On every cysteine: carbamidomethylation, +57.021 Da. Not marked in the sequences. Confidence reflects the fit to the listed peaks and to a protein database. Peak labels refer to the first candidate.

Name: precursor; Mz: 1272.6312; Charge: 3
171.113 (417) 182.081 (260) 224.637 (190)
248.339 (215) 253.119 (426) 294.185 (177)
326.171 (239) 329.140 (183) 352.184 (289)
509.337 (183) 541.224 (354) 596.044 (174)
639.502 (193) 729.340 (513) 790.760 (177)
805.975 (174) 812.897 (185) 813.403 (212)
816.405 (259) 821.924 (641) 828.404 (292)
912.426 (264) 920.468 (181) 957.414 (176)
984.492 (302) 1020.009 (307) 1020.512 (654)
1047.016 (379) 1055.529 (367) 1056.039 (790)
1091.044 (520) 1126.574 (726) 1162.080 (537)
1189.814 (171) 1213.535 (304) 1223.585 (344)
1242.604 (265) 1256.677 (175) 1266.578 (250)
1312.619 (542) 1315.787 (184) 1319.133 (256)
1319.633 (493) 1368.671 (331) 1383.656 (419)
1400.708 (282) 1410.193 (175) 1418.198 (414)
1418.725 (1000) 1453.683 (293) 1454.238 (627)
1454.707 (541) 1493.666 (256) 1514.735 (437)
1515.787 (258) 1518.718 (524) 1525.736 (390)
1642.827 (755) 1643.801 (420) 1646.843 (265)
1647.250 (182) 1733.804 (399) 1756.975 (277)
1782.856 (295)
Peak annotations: y1+ (182.081); y2+ (253.119); y3+ (352.184); b12+ (1400.708); b13+ (1514.735); b14+ (1642.827); b14++ (821.924); b17++ (984.492); b18++ (1020.009); b19++ (1055.529); b20++ (1091.044); b21++ (1126.574); b22++ (1162.080); b25++ (1319.133); b26++ (1368.671); b27++ (1418.198); b31++ (1646.843); b14-H2O++ (812.897); b14-NH3++ (813.403); b19-NH3++ (1047.016); internal PVE (326.171); internal AEQ (329.140); b18++ isotope (1020.512); b19++ isotope (1056.039); b25++ isotope (1319.633)
Putative peptide: EEEPITKPYTVINQPVEAAAAAGQEVVAEQETAVAY [90%]
Elemental formula: C168H263N41O60; Calculated mass: 3814.8789 Da; Protein: Small ribosomal subunit protein uS3 (rps3, O60128); Position in protein: 214-249; Precursor neutral mass: 3814.872 Da

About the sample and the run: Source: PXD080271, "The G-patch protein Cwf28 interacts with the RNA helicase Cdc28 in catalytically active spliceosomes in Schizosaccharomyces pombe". Material from Schizosaccharomyces pombe was analysed. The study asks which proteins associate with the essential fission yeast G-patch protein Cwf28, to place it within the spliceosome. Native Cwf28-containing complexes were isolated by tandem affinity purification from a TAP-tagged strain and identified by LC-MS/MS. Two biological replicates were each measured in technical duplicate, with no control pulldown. Recorded for this sample: strain: h- cwf28-TAP::KanMX4; genotype: Cwf28 C-terminally TAP-tagged; material: tandem affinity purification eluate from cells; treatment: bait: Cwf28-TAP; medium: YE + 5S, 32 °C; extract: tandem affinity purification, tryptic digest. Protease: trypsin. Fragmentation: HCD; instrument: LTQ Orbitrap Elite.